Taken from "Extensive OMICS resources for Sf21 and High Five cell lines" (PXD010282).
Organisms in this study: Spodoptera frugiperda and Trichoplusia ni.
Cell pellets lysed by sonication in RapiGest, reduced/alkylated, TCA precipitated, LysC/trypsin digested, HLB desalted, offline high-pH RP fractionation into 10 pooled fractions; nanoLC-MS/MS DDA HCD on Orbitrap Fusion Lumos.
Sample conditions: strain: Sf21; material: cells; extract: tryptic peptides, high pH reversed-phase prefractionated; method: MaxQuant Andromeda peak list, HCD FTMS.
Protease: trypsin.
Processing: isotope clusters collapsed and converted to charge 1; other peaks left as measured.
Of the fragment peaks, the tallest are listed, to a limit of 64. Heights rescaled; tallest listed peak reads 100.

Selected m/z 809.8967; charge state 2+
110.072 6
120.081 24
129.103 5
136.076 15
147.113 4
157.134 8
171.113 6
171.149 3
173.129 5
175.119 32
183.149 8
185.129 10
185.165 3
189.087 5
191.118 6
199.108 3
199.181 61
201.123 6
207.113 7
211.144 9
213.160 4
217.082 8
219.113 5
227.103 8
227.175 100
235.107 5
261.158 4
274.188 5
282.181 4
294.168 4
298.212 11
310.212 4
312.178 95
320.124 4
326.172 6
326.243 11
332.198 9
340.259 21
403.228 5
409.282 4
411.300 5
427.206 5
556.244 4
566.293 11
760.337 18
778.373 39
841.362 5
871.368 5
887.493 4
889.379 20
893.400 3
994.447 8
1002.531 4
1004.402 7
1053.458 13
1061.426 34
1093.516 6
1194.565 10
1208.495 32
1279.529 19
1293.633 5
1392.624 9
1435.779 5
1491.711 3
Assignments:
y1: 175.119
y2: 312.178
y3: 427.206
y4: 556.244
y6: 760.337
y7: 889.379
y8: 1004.402
y9: 1061.426
y10: 1208.495
y11: 1279.529
y12: 1392.624
b2: 227.175
b3: 340.259
b4: 411.300
y2-H2O: 294.168
y7-H2O: 871.368
a2: 199.181
int LA-CO: 157.134
int LA: 185.129
int AF-CO: 191.118
int AF: 219.113
int LLA: 298.212
int FGD: 320.124
int LAF: 332.198
imm. H: 110.072
imm. F: 120.081
Sequence: LLLAFGDEGFEDHR, probability 99%
Modified residues: none
Mass error: +0.1 ppm
Matched intensity: 68%
Residues the ladder does not order: G9-F10